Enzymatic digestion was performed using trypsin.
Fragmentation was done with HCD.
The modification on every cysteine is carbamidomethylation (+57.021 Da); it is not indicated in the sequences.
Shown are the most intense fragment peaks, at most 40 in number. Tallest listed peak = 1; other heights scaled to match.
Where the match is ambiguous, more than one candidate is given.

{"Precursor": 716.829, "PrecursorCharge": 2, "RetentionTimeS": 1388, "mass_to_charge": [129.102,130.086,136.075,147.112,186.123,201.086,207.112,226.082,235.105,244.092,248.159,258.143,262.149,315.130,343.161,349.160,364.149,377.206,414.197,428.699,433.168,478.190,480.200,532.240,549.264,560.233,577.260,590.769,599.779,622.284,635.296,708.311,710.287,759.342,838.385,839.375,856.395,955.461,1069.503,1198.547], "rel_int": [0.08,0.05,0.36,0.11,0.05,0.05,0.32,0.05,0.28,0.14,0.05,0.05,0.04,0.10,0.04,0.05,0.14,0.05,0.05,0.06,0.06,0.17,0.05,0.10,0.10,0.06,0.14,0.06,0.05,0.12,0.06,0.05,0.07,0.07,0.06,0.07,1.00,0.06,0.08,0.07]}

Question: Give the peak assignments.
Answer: [(147.112, "y1"), (377.206, "y3"), (622.284, "y5"), (759.342, "y6"), (856.395, "y7"), (428.699, "y7++"), (955.461, "y8"), (1069.503, "y9"), (1198.547, "y10"), (599.779, "y10++"), (635.296, "y11++"), (235.105, "b2"), (364.149, "b3"), (478.190, "b4"), (577.260, "b5"), (129.102, "y1-H2O"), (130.086, "y1-NH3"), (258.143, "y2-H2O"), (838.385, "y7-H2O"), (839.375, "y7-NH3"), (590.769, "y10-H2O++"), (560.233, "b5-NH3"), (207.112, "a2"), (549.264, "a5"), (708.311, "parent-NH3++"), (201.086, "internal AE"), (226.082, "internal EN-H2O"), (244.092, "internal EN"), (315.130, "internal AEN"), (343.161, "internal ENV"), (349.160, "internal PHN"), (414.197, "internal AENV"), (480.200, "internal PHNM"), (710.287, "internal PHNMTE"), (136.075, "immonium Y")]

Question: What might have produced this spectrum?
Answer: YAENVPHNMTEK
Assignment confidence: 0.99

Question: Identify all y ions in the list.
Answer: y1, y3, y5, y6, y7, y8, y9, y10 and y11.

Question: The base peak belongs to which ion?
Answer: At m/z 856.395 the ion is y7, which denotes the last 7 residues (PHNMTEK), charge 1+.